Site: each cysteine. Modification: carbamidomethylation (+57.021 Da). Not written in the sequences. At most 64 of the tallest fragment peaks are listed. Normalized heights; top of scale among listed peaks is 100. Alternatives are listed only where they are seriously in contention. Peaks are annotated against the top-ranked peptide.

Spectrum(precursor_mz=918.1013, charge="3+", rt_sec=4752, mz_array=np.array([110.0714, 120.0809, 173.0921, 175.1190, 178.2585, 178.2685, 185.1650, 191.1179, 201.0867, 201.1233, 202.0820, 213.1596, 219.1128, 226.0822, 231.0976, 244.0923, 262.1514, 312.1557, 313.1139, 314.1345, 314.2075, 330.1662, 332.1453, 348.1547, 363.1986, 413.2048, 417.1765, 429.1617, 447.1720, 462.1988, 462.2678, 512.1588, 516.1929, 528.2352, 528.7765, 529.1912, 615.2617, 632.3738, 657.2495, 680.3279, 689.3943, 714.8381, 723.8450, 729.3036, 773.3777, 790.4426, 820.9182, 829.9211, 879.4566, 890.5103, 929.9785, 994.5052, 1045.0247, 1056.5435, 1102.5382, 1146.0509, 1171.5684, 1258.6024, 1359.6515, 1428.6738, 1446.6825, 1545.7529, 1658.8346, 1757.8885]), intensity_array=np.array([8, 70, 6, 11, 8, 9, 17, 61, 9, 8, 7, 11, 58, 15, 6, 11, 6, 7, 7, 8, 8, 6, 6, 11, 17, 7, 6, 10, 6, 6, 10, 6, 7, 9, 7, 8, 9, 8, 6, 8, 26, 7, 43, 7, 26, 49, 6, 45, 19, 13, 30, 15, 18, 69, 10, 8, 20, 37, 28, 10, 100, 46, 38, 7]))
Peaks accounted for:
y14: 1446.6825
imm. F: 120.0809
y10: 1056.5435
a2: 191.1179
b2: 219.1128
y8: 790.4426
y15: 1545.7529
y16++: 829.9211
y14++: 723.8450
y16: 1658.8346
y12: 1258.6024
y18++: 929.9785
y13: 1359.6515
y15++: 773.3777
y7: 689.3943
y11: 1171.5684
y17++: 879.4566
y20++: 1045.0247
y3: 363.1986
VL-CO internal: 185.1650
EN-H2O internal: 226.0822
y19++: 994.5052
b3: 348.1547
y1: 175.1190
VL internal: 213.1596
EN internal: 244.0923
y4: 462.2678
y21++: 1102.5382
y14-H2O: 1428.6738
AE internal: 201.0867
TV internal: 201.1233
TET-H2O internal: 314.1345
y13++: 680.3279
TVL internal: 314.2075
y22++: 1146.0509
imm. H: 110.0714
y6: 632.3738
NS internal: 202.0820
y17: 1757.8885
y14-H2O++: 714.8381
y10++: 528.7765
ETV-H2O internal: 312.1557
y2: 262.1514
DTET internal: 447.1720
ETV internal: 330.1662
TE internal: 231.0976
TET internal: 332.1453
y16-H2O++: 820.9182
AE-CO internal: 173.0921
b4: 462.1988
Sequence: FAENSDTETVLVSTSDHETGGLVTSR (high)
Monoisotopic mass: 2751.2835 Da; Mass error: -0.5 ppm; Protein: Repressible alkaline phosphatase (PHO8, P11491); Position in protein: 358-383; Protein's organism: Saccharomyces cerevisiae; Peptide ends: one end was not made by the enzyme; Stretches of unproven order: F1-A2, H17-E18, G21-L22

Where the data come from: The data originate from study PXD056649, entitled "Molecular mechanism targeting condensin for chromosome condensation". Sample: Saccharomyces cerevisiae. Recorded for this sample: material: recombinant full-length Sgo1 with condensin holo-complex; treatment: BS3 crosslinking; extract: gel band, GluC then trypsin digest. The digesting enzyme was trypsin. Which instrument? Orbitrap Fusion Lumos.